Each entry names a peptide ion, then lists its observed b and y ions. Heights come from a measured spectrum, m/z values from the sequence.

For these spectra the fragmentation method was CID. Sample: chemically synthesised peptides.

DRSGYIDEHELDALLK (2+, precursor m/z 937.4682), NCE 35
373.281 ... 20 [y3] / 444.318 ... 150 [y4] / 537.236 ... 30 [b9^2] / 559.345 ... 30 [y5] / 579.252 ... 20 [b5] / 601.757 ... 100 [b10^2] / 658.299 ... 100 [b11^2] / 672.429 ... 60 [y6]
692.336 ... 90 [b6] / 715.813 ... 470 [b12^2] / 751.331 ... 999 [b13^2] / 758.388 ... 30 [y13^2] / 801.472 ... 60 [y7] / 807.363 ... 889 [b7] / 864.415 ... 270 [b15^2] / 879.955 ... 729 [y15^2]
1067.573 ... 180 [y9] / 1073.465 ... 70 [b9] / 1182.600 ... 40 [y10] / 1202.507 ... 90 [b10] / 1295.684 ... 10 [y11] / 1315.591 ... 80 [b11] / 1430.618 ... 260 [b12] / 1501.655 ... 40 [b13]
1515.769 ... 10 [y13] / 1602.801 ... 20 [y14] / 1614.740 ... 60 [b14] / 1727.823 ... 20 [b15]

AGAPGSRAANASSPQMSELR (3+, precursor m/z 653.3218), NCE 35
200.103 ... 19 [b3] / 288.203 ... 75 [y2] / 354.177 ... 38 [b5] / 370.196 ... 19 [b9^2] / 417.246 ... 57 [y3] / 427.217 ... 113 [b10^2] / 430.718 ... 810 [y7^2] / 441.209 ... 75 [b6]
462.736 ... 283 [b11^2] / 474.234 ... 189 [y8^2] / 504.278 ... 113 [y4] / 506.252 ... 207 [b12^2] / 517.750 ... 94 [y9^2] / 549.768 ... 245 [b13^2] / 553.269 ... 94 [y10^2] / 597.310 ... 75 [b7]
598.294 ... 113 [b14^2] / 610.290 ... 283 [y11^2] / 635.318 ... 999 [y5] / 645.809 ... 57 [y12^2] / 662.324 ... 38 [b15^2] / 668.347 ... 57 [b8] / 681.328 ... 38 [y13^2] / 727.844 ... 132 [b16^2]
739.385 ... 75 [b9] / 759.378 ... 57 [y14^2] / 763.377 ... 113 [y6] / 771.360 ... 113 [b17^2] / 802.894 ... 57 [y15^2] / 831.405 ... 151 [y16^2] / 835.881 ... 132 [b18^2] / 853.427 ... 94 [b10]
860.429 ... 848 [y7] / 879.931 ... 678 [y17^2] / 892.423 ... 113 [b19^2] / 915.450 ... 38 [y18^2] / 924.465 ... 75 [b11] / 947.461 ... 245 [y8] / 1011.497 ... 94 [b12] / 1034.494 ... 170 [y9]
1098.529 ... 283 [b13]

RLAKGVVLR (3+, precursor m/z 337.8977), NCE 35
171.118 ... 20 [b3^2] / 175.119 ... 90 [y1] / 194.139 ... 30 [y3^2] / 235.166 ... 40 [b4^2] / 243.674 ... 50 [y4^2] / 263.677 ... 90 [b5^2] / 270.192 ... 80 [b2] / 272.184 ... 40 [y5^2]
288.203 ... 290 [y2] / 313.211 ... 360 [b6^2] / 341.230 ... 160 [b3] / 362.745 ... 30 [b7^2] / 371.750 ... 20 [y7^2] / 387.271 ... 999 [y3] / 419.287 ... 20 [b8^2] / 428.292 ... 70 [y8^2]
469.325 ... 579 [b4] / 486.340 ... 120 [y4] / 526.346 ... 50 [b5] / 543.361 ... 390 [y5] / 625.414 ... 10 [b6]

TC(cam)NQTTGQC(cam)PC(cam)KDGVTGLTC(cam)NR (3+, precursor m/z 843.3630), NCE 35
262.086 ... 40 [b2] / 289.162 ... 20 [y2] / 376.129 ... 20 [b3] / 411.200 ... 30 [y7^2] / 449.193 ... 60 [y3] / 504.187 ... 80 [b4] / 546.759 ... 30 [y10^2] / 550.240 ... 160 [y4]
605.235 ... 40 [b5] / 610.806 ... 90 [y11^2] / 663.324 ... 80 [y5] / 690.822 ... 50 [y12^2] / 706.282 ... 50 [b6] / 720.346 ... 340 [y6] / 739.348 ... 290 [y13^2] / 763.304 ... 50 [b7]
776.303 ... 170 [b13^2] / 804.814 ... 60 [b14^2] / 819.363 ... 370 [y14^2] / 821.393 ... 999 [y7] / 854.348 ... 50 [b15^2] / 883.393 ... 40 [y15^2] / 891.362 ... 90 [b8] / 904.872 ... 100 [b16^2]
911.903 ... 310 [y16^2] / 920.462 ... 50 [y8] / 933.382 ... 60 [b17^2] / 962.427 ... 420 [y17^2] / 977.483 ... 140 [y9] / 989.924 ... 60 [b18^2] / 1012.951 ... 559 [y18^2] / 1040.448 ... 40 [b19^2]
1051.393 ... 50 [b9] / 1076.980 ... 220 [y19^2] / 1092.510 ... 60 [y10] / 1134.002 ... 939 [y20^2] / 1148.446 ... 20 [b10] / 1177.485 ... 10 [b21^2] / 1214.017 ... 10 [y21^2] / 1220.605 ... 10 [y11]
1308.477 ... 30 [b11]

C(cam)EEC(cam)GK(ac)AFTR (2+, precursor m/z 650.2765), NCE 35
276.167 ... 280 [y2] / 290.081 ... 370 [b2] / 332.692 ... 40 [y5^2] / 361.203 ... 40 [y6^2] / 419.123 ... 350 [b3] / 423.235 ... 609 [y3] / 439.163 ... 10 [b7^2] / 441.219 ... 50 [y7^2]
494.272 ... 999 [y4] / 505.740 ... 40 [y8^2] / 512.697 ... 20 [b8^2] / 563.221 ... 70 [b9^2] / 570.261 ... 90 [y9^2] / 579.154 ... 240 [b4] / 636.175 ... 90 [b5] / 664.378 ... 140 [y5]
721.399 ... 579 [y6] / 806.281 ... 290 [b6] / 877.318 ... 320 [b7] / 881.430 ... 799 [y7] / 1010.472 ... 809 [y8] / 1024.386 ... 250 [b8] / 1125.434 ... 390 [b9] / 1139.515 ... 40 [y9]

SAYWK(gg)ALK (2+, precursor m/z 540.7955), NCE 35
159.076 ... 20 [b2] / 260.197 ... 50 [y2] / 322.140 ... 100 [b3] / 331.234 ... 100 [y3] / 380.229 ... 10 [y5^2] / 411.201 ... 10 [b6^2] / 461.761 ... 999 [y6^2] / 497.279 ... 60 [y7^2]
508.219 ... 110 [b4] / 573.372 ... 240 [y4] / 750.357 ... 70 [b5] / 759.451 ... 320 [y5] / 821.394 ... 70 [b6] / 922.515 ... 190 [y6] / 934.478 ... 200 [b7]

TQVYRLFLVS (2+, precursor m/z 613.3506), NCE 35
205.118 ... 20 [y2] / 230.114 ... 20 [b2] / 318.202 ... 20 [y3] / 329.182 ... 10 [b3] / 454.753 ... 10 [b7^2] / 465.271 ... 30 [y4] / 492.245 ... 10 [b4] / 498.797 ... 10 [y8^2]
511.295 ... 200 [b8^2] / 560.829 ... 999 [b9^2] / 562.827 ... 20 [y9^2] / 578.355 ... 20 [y5] / 648.346 ... 20 [b5] / 761.430 ... 40 [b6] / 897.519 ... 40 [y7] / 908.499 ... 100 [b7]
996.588 ... 70 [y8] / 1021.583 ... 170 [b8]

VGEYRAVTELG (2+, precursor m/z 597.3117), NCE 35
189.123 ... 50 [y2] / 286.140 ... 10 [b3] / 318.166 ... 20 [y3] / 419.214 ... 110 [y4] / 438.732 ... 20 [b8^2] / 449.203 ... 10 [b4] / 503.254 ... 569 [b9^2] / 518.282 ... 10 [y5]
519.267 ... 10 [y9^2] / 559.796 ... 999 [b10^2] / 589.319 ... 30 [y6] / 605.304 ... 30 [b5] / 676.341 ... 40 [b6] / 745.420 ... 20 [y7] / 775.410 ... 400 [b7] / 876.457 ... 120 [b8]
908.484 ... 30 [y8] / 1005.500 ... 400 [b9]

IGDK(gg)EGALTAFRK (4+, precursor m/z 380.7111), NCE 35
171.113 ... 20 [b2] / 264.642 ... 60 [b4^2] / 269.501 ... 10 [y7^3] / 286.140 ... 40 [b3] / 288.508 ... 50 [y8^3] / 303.214 ... 20 [y2] / 311.687 ... 40 [y5^2] / 329.164 ... 160 [b5^2]
357.674 ... 30 [b6^2] / 368.229 ... 90 [y6^2] / 393.193 ... 20 [b7^2] / 403.748 ... 60 [y7^2] / 412.235 ... 110 [y10^3] / 432.259 ... 569 [y8^2] / 450.282 ... 220 [y3] / 469.584 ... 999 [y12^3]
496.780 ... 140 [y9^2] / 521.319 ... 20 [y4] / 528.278 ... 20 [b4] / 622.367 ... 10 [y5] / 657.320 ... 20 [b5]

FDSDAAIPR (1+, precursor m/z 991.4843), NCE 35
456.293 ... 20 [y4] / 465.162 ... 20 [b4] / 527.330 ... 869 [y5] / 607.236 ... 40 [b6] / 642.357 ... 10 [y6] / 720.320 ... 30 [b7] / 729.389 ... 999 [y7]